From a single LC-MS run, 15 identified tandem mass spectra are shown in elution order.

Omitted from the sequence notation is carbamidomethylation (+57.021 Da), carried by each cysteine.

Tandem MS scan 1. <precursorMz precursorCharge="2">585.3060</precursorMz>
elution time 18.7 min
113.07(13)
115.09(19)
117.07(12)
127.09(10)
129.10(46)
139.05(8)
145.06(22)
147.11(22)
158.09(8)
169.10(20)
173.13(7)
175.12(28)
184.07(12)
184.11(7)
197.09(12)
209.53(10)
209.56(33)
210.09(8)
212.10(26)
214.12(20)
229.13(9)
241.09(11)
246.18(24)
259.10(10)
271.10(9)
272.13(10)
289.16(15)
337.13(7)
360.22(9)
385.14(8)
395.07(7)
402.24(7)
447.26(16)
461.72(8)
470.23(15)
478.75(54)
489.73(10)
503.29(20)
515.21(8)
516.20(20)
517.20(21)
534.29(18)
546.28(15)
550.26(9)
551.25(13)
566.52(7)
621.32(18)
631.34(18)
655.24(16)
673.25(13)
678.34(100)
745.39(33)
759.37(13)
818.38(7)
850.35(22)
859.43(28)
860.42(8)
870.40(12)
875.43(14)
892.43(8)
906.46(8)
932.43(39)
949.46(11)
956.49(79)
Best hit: VNPNNQTINR
P(correct): 0.99
What each peak is: 158.09 is y_1-NH3 | 175.12 is y_1 | 197.09 is b_2-NH3 | 214.12 is b_2 | 272.13 is y_2-NH3 | 289.16 is y_2 | 402.24 is y_3 | 470.23 is y_8-NH3++ | 478.75 is y_8++ | 503.29 is y_4 | 631.34 is y_5 | 745.39 is y_6 | 859.43 is y_7 | 956.49 is y_8

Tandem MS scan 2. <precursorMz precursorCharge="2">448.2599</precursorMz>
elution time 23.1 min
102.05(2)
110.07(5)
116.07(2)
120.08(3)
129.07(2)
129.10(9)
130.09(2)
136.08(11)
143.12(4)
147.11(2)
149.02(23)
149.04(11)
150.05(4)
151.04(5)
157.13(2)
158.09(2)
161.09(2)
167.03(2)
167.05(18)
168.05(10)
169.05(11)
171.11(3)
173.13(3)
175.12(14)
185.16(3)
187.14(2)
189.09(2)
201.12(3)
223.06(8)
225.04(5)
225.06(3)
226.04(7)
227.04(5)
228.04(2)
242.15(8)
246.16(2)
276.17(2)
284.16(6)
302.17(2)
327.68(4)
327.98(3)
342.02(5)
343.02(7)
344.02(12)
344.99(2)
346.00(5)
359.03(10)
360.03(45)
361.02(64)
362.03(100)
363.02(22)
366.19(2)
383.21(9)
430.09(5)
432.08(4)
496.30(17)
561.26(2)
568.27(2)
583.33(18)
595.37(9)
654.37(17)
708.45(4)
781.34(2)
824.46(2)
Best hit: AGLASLHAR
P(correct): 0.99
What each peak is: 110.07 is immonium H | 129.07 is b_2 | 158.09 is y_1-NH3 | 175.12 is y_1 | 242.15 is b_3 | 246.16 is y_2 | 327.68 is y_6++ | 366.19 is y_3-NH3 | 383.21 is y_3 | 496.30 is y_4 | 583.33 is y_5 | 654.37 is y_6 | 824.46 is y_8

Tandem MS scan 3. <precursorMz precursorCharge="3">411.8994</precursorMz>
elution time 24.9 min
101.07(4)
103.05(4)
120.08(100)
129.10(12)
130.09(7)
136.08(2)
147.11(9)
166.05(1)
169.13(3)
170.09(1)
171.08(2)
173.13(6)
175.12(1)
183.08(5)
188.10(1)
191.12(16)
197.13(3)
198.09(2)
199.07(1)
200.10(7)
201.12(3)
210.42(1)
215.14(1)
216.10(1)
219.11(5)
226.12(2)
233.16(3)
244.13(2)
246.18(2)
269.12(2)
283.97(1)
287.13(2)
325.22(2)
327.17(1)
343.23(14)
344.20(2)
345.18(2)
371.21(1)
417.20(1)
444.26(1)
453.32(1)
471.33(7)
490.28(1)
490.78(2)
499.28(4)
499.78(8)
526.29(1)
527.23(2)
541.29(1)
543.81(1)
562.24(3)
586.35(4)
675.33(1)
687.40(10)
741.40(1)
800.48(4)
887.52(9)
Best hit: FAQSLTDKPVK
P(correct): 0.99
What each peak is: 101.07 is immonium Q | 120.08 is immonium F | 129.10 is y_1-H2O | 130.09 is y_1-NH3 | 147.11 is y_1 | 169.13 is internal PV-CO | 173.13 is internal SL-CO | 188.10 is internal QS-CO | 191.12 is a_2 | 197.13 is internal PV | 198.09 is internal QS-H2O | 200.10 is internal AQ | 201.12 is internal SL | 215.14 is internal LT | 216.10 is internal QS | 219.11 is b_2 | 244.13 is internal DK | 246.18 is y_2 | 269.12 is internal AQS-H2O | 287.13 is internal AQS | 325.22 is y_3-H2O | 327.17 is internal TDK-H2O | 343.23 is y_3 | 344.20 is y_6++ | 345.18 is internal TDK | 417.20 is internal SLTD | 444.26 is y_8++ | 453.32 is y_4-H2O | 471.33 is y_4 | 499.28 is y_9-H2O++ | 499.78 is y_9-NH3++ | 543.81 is y_10++ | 586.35 is y_5 | 687.40 is y_6 | 800.48 is y_7 | 887.52 is y_8

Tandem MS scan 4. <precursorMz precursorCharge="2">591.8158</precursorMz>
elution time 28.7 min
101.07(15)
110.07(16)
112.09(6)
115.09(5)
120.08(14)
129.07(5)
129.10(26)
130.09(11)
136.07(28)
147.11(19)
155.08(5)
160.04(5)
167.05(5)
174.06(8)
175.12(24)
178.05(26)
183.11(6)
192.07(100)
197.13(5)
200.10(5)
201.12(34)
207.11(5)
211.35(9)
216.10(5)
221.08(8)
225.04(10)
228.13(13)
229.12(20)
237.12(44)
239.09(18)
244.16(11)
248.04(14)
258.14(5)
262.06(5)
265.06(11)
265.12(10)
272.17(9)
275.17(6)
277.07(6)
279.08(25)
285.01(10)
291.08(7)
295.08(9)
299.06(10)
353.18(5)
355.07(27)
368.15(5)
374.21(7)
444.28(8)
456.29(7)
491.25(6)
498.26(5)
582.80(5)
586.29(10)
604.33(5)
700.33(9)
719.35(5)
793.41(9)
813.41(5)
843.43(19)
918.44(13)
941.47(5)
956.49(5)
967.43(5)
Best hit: QLQINPDAQR
P(correct): 0.90
What each peak is: 101.07 is a_1 | 112.09 is immonium R-NH3 | 175.12 is y_1 | 353.18 is b_3-NH3 | 374.21 is y_3 | 582.80 is precursor-H2O++ | 586.29 is y_5 | 700.33 is y_6 | 813.41 is y_7 | 941.47 is y_8

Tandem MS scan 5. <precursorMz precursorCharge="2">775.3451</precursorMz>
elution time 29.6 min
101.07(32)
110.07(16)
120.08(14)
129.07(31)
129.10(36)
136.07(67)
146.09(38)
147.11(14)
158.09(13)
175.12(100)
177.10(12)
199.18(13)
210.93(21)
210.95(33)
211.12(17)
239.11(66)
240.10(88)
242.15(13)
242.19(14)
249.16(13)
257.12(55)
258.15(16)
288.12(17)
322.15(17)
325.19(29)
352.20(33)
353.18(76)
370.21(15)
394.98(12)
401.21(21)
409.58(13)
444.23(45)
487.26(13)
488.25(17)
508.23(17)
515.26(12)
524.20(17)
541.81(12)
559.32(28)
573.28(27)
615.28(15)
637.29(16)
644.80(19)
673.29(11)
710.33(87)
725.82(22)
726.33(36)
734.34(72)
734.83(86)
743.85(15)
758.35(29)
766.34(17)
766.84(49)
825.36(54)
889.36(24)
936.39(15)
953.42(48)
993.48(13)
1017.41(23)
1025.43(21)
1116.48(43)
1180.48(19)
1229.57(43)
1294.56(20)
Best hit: QQLYQDHEWM[Oxidation]R
P(correct): 0.99
What each peak is: 101.07 is a_1 | 110.07 is immonium H | 136.07 is immonium Y | 158.09 is y_1-NH3 | 175.12 is y_1 | 239.11 is b_2-H2O | 240.10 is b_2-NH3 | 242.15 is internal QL | 257.12 is b_2 | 258.15 is y_2-CH4SO | 322.15 is y_2 | 352.20 is b_3-H2O | 353.18 is b_3-NH3 | 370.21 is b_3 | 444.23 is y_3-CH4SO | 508.23 is y_3 | 515.26 is b_4-H2O | 573.28 is y_4-CH4SO | 710.33 is y_5-CH4SO | 758.35 is b_6-H2O | 766.34 is precursor-H2O++ | 766.84 is precursor-NH3++ | 825.36 is y_6-CH4SO | 889.36 is y_6 | 953.42 is y_7-CH4SO | 1017.41 is y_7 | 1025.43 is b_8-NH3 | 1116.48 is y_8-CH4SO | 1180.48 is y_8 | 1229.57 is y_9-CH4SO

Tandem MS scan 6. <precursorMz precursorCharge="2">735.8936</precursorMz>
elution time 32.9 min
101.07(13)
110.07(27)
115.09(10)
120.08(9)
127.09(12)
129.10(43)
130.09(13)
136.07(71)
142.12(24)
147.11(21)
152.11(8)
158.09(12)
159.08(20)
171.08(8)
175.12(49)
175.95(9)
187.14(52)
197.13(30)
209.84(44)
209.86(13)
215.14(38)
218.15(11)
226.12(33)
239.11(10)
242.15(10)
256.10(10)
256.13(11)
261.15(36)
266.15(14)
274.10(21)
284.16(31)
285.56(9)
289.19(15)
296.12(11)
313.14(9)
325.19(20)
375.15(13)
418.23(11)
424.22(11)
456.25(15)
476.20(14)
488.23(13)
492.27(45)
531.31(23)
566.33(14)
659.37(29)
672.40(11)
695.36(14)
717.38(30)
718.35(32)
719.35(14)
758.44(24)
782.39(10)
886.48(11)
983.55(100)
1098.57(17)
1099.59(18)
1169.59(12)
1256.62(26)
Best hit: LTSADPQVQLEAAK
P(correct): 0.99
What each peak is: 101.07 is immonium Q | 129.10 is y_1-H2O | 130.09 is y_1-NH3 | 147.11 is y_1 | 159.08 is internal SA | 187.14 is a_2 | 197.13 is b_2-H2O | 215.14 is b_2 | 218.15 is y_2 | 226.12 is internal PQ | 274.10 is internal SAD | 284.16 is b_3-H2O | 289.19 is y_3 | 325.19 is internal PQV | 375.15 is internal TSAD | 418.23 is y_4 | 488.23 is b_5 | 492.27 is y_9++ | 531.31 is y_5 | 659.37 is y_6 | 695.36 is internal PQVQLE | 758.44 is y_7 | 886.48 is y_8 | 983.55 is y_9 | 1098.57 is y_10 | 1169.59 is y_11 | 1256.62 is y_12

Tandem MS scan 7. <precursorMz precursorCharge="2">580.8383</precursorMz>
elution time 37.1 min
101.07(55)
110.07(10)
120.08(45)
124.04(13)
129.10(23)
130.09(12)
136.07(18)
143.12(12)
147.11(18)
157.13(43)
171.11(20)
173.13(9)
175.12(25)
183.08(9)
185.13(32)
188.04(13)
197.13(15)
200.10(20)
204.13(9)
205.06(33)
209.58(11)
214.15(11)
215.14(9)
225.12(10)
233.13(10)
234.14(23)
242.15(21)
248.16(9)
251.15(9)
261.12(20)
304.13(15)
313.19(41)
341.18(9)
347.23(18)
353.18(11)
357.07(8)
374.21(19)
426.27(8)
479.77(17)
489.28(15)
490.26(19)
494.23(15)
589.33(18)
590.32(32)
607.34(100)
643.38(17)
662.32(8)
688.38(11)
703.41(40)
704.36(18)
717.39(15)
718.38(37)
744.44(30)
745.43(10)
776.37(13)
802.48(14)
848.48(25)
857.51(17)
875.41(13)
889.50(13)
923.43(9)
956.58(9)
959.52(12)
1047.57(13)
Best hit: LAQLQPYLSK
P(correct): 0.99
What each peak is: 101.07 is immonium Q | 129.10 is y_1-H2O | 130.09 is y_1-NH3 | 136.07 is immonium Y | 147.11 is y_1 | 157.13 is a_2 | 185.13 is b_2 | 234.14 is y_2 | 313.19 is b_3 | 347.23 is y_3 | 374.21 is internal PYL | 426.27 is b_4 | 479.77 is y_8-H2O++ | 589.33 is y_5-H2O | 607.34 is y_5 | 717.39 is y_6-H2O | 718.38 is y_6-NH3 | 848.48 is y_7 | 959.52 is y_8-NH3 | 1047.57 is y_9

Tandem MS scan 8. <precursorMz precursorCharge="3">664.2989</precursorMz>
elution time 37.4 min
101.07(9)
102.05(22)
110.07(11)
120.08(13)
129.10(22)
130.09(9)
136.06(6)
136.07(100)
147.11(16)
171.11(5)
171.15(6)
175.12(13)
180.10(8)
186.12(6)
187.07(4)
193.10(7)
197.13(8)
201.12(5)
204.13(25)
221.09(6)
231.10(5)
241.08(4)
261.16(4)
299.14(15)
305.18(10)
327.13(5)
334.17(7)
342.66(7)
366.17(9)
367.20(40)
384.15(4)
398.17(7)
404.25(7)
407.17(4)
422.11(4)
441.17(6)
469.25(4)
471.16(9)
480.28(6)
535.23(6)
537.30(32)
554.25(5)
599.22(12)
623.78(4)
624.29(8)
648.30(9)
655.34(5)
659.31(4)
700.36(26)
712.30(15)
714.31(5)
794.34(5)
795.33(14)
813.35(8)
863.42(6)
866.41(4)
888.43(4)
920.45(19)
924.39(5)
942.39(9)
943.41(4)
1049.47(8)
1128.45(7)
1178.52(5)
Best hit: M[Oxidation]DAHQLTEEGYYGIYGK
P(correct): 0.99
What each peak is: 101.07 is immonium Q | 102.05 is immonium E | 110.07 is immonium H | 129.10 is y_1-H2O | 130.09 is y_1-NH3 | 136.07 is immonium Y | 147.11 is y_1 | 171.11 is internal GI | 186.12 is y_2-H2O | 187.07 is internal DA | 193.10 is internal GY-CO | 204.13 is y_2 | 221.09 is internal GY | 231.10 is internal TE | 299.14 is internal YY-CO | 327.13 is internal YY | 334.17 is internal YGI | 367.20 is y_3 | 384.15 is internal GYY | 398.17 is b_7-H2O++ | 441.17 is internal GYYG | 471.16 is b_4 | 480.28 is y_4 | 535.23 is b_5-CH4SO | 537.30 is y_5 | 599.22 is b_5 | 648.30 is b_6-CH4SO | 700.36 is y_6 | 712.30 is b_6 | 795.33 is b_7-H2O | 813.35 is b_7 | 863.42 is y_7 | 920.45 is y_8 | 924.39 is b_8-H2O | 942.39 is b_8 | 1049.47 is y_9 | 1128.45 is b_10 | 1178.52 is y_10

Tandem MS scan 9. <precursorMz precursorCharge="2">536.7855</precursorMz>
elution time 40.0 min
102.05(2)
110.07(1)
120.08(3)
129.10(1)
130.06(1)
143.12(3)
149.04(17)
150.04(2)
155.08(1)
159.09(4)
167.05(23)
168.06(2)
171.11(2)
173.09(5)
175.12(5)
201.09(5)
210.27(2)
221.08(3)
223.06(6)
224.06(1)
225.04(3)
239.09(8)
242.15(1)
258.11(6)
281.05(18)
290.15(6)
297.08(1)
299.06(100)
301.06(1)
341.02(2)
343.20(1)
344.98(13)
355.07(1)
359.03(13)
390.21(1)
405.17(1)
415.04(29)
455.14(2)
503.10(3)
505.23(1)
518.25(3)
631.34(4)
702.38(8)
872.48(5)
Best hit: AEGLALIDDR
P(correct): 0.90
What each peak is: 102.05 is immonium E | 173.09 is a_2 | 175.12 is y_1 | 201.09 is b_2 | 258.11 is b_3 | 290.15 is y_2 | 405.17 is y_3 | 518.25 is y_4 | 631.34 is y_5 | 702.38 is y_6 | 872.48 is y_8

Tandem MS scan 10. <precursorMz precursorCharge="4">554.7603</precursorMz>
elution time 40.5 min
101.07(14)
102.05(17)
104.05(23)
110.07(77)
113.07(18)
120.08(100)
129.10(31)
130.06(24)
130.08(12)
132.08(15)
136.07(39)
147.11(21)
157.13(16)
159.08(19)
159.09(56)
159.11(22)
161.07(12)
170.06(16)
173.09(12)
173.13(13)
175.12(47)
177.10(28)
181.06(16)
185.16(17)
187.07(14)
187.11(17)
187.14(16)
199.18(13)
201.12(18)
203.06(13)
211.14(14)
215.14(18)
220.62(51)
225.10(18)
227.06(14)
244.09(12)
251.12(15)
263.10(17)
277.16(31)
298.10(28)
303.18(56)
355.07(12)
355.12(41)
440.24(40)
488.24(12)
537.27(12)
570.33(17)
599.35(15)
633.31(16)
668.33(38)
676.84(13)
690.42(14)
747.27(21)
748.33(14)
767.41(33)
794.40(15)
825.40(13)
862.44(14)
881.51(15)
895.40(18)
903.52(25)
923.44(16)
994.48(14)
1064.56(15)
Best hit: QDAGMFDVSHM[Oxidation]TIVDLHGAR
P(correct): 0.90
What each peak is: 101.07 is a_1 | 104.05 is immonium M | 110.07 is immonium H | 120.08 is immonium F | 159.08 is internal DA-CO | 159.11 is internal VS-CO | 175.12 is y_1 | 187.07 is internal DA | 187.11 is internal VS | 187.14 is internal TI-CO | 215.14 is internal TI | 220.62 is y_4++ | 225.10 is internal SH | 227.06 is b_2-NH3 | 244.09 is b_2 | 263.10 is internal FD | 277.16 is y_5++ | 298.10 is b_3-NH3 | 303.18 is y_3 | 355.12 is b_4-NH3 | 440.24 is y_4 | 633.31 is y_11++ | 676.84 is y_12++ | 747.27 is b_7-H2O | 767.41 is y_7

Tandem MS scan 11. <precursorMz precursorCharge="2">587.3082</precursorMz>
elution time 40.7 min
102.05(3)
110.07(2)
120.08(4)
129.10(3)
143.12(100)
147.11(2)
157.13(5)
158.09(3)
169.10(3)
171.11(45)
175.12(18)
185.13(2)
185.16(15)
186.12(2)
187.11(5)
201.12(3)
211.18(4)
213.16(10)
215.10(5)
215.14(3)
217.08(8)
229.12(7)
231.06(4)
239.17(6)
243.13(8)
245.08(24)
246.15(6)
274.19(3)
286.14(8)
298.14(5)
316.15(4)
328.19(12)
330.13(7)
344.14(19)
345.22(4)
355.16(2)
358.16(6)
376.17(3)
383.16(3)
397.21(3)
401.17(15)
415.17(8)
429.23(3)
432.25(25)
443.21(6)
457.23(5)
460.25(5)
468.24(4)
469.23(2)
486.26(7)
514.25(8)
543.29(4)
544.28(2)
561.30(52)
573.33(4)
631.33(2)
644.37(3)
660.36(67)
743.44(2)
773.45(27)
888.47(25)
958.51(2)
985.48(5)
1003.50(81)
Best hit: AVDDLVESVAR
P(correct): 0.99
What each peak is: 102.05 is immonium E | 143.12 is a_2 | 158.09 is y_1-NH3 | 169.10 is internal SV-H2O | 171.11 is b_2 | 175.12 is y_1 | 185.16 is internal LV-CO | 187.11 is internal SV | 201.12 is internal DL-CO | 213.16 is internal LV | 215.10 is internal VD | 217.08 is internal ES | 229.12 is internal DL | 231.06 is internal DD | 246.15 is y_2 | 286.14 is b_3 | 298.14 is internal VES-H2O | 316.15 is internal VES | 328.19 is internal DLV | 330.13 is internal VDD | 344.14 is internal DDL | 345.22 is y_3 | 383.16 is b_4-H2O | 401.17 is b_4 | 429.23 is internal LVES | 432.25 is y_4 | 443.21 is internal VDDL | 457.23 is internal DLVE | 486.26 is a_5 | 514.25 is b_5 | 543.29 is y_5-H2O | 544.28 is y_5-NH3 | 561.30 is y_5 | 660.36 is y_6 | 773.45 is y_7 | 888.47 is y_8 | 1003.50 is y_9

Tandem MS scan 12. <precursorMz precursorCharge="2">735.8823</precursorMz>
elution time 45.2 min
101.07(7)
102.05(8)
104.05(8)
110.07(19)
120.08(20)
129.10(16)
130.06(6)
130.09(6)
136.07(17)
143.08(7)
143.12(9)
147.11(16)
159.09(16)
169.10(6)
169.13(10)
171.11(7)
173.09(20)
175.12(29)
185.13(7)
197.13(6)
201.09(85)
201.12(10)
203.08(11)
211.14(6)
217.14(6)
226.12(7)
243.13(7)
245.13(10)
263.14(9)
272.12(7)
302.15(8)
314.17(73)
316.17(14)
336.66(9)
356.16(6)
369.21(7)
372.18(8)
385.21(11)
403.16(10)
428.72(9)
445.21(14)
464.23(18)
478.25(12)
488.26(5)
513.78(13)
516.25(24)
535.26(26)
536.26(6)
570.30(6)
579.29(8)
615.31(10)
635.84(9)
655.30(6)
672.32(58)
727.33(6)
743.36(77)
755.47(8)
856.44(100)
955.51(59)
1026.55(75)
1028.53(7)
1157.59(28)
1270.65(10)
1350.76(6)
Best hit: AELMAVLAHAGMTR
P(correct): 0.99
What each peak is: 102.05 is immonium E | 104.05 is immonium M | 110.07 is immonium H | 143.12 is internal AV-CO | 171.11 is internal AV | 173.09 is a_2 | 175.12 is y_1 | 185.13 is internal LA | 201.09 is b_2 | 203.08 is internal MA | 217.14 is internal LM-CO | 243.13 is internal EL | 245.13 is internal LM | 302.15 is internal MAV | 314.17 is b_3 | 316.17 is internal LMA | 372.18 is y_7++ | 428.72 is y_8++ | 445.21 is b_4 | 464.23 is y_4 | 478.25 is y_9++ | 513.78 is y_10++ | 516.25 is b_5 | 535.26 is y_5 | 570.30 is y_11-H2O++ | 579.29 is y_11++ | 615.31 is b_6 | 635.84 is y_12++ | 655.30 is y_6-NH3 | 672.32 is y_6 | 743.36 is y_7 | 856.44 is y_8 | 955.51 is y_9 | 1026.55 is y_10 | 1157.59 is y_11

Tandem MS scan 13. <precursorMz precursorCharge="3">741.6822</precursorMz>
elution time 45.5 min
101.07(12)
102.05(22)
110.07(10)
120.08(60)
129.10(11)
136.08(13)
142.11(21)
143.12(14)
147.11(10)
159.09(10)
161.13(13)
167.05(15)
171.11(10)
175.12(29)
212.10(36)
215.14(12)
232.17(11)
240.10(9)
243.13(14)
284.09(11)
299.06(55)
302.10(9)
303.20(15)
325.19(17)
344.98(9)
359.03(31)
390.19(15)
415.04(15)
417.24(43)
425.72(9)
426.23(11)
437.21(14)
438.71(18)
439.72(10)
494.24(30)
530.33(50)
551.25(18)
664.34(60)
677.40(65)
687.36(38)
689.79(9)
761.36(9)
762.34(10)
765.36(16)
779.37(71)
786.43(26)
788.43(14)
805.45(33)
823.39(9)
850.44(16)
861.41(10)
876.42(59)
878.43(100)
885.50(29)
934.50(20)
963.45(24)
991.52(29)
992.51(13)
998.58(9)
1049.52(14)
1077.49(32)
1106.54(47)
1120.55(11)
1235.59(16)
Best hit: GTPNITAENTFNSPDGLGFDR
P(correct): 0.90
What each peak is: 102.05 is immonium E | 120.08 is immonium F | 175.12 is y_1 | 325.19 is internal PNI | 390.19 is y_7++ | 426.23 is internal TPNI | 437.21 is y_3 | 438.71 is y_8++ | 494.24 is y_4 | 664.34 is y_6 | 761.36 is y_7-H2O | 762.34 is y_7-NH3 | 779.37 is y_7 | 876.42 is y_8 | 963.45 is y_9 | 1077.49 is y_10

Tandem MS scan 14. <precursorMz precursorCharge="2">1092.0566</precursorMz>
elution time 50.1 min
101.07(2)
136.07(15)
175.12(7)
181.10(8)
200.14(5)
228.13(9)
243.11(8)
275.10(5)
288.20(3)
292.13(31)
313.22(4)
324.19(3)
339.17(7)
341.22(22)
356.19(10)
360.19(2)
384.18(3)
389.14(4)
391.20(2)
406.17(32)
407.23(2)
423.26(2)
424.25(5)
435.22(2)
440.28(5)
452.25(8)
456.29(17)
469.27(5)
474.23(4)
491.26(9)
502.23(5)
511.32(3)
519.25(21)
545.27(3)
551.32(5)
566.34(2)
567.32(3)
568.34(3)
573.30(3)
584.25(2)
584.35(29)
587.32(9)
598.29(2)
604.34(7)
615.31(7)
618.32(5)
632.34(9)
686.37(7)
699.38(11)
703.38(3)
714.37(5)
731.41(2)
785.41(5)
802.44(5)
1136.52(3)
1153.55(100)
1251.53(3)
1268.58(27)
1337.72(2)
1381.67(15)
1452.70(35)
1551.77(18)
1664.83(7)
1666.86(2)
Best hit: YQNLLVAIDPNQDDQPALR
P(correct): 0.99
What each peak is: 101.07 is immonium Q | 136.07 is immonium Y | 175.12 is y_1 | 200.14 is internal NL-CO | 228.13 is internal NL | 243.11 is internal QN | 275.10 is b_2-NH3 | 288.20 is y_2 | 292.13 is b_2 | 341.22 is internal NLL | 356.19 is internal QNL | 389.14 is b_3-NH3 | 406.17 is b_3 | 440.28 is internal NLLV | 456.29 is y_4 | 469.27 is internal QNLL | 491.26 is a_4 | 502.23 is b_4-NH3 | 519.25 is b_4 | 567.32 is y_5-NH3 | 584.35 is y_5 | 604.34 is a_5 | 615.31 is b_5-NH3 | 632.34 is b_5 | 699.38 is y_6 | 714.37 is b_6-NH3 | 731.41 is b_6 | 802.44 is b_7 | 1136.52 is y_10-NH3 | 1153.55 is y_10 | 1268.58 is y_11 | 1381.67 is y_12 | 1452.70 is y_13 | 1551.77 is y_14

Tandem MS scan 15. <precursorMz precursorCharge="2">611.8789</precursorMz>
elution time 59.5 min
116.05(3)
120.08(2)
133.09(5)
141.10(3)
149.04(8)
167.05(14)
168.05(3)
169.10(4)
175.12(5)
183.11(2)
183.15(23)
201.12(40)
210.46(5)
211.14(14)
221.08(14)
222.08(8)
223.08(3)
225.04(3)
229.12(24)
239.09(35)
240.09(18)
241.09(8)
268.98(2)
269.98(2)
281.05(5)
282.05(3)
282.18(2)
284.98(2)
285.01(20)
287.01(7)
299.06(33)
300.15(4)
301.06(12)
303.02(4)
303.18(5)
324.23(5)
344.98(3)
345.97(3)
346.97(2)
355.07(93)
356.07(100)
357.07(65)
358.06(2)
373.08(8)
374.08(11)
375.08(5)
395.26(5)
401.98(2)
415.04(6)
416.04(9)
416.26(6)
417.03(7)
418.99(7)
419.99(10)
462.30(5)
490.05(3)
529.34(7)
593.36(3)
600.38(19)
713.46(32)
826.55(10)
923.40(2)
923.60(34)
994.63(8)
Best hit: DIAPILALLGAR
P(correct): 0.99
What each peak is: 175.12 is y_1 | 201.12 is a_2 | 229.12 is b_2 | 282.18 is internal IAP | 300.15 is b_3 | 303.18 is y_3 | 324.23 is internal PIL | 395.26 is internal IAPI | 416.26 is y_4 | 462.30 is y_9++ | 529.34 is y_5 | 600.38 is y_6 | 713.46 is y_7 | 826.55 is y_8 | 923.60 is y_9 | 994.63 is y_10

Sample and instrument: Digestion protease: trypsin. Acquisition was done on Q Exactive HF-X.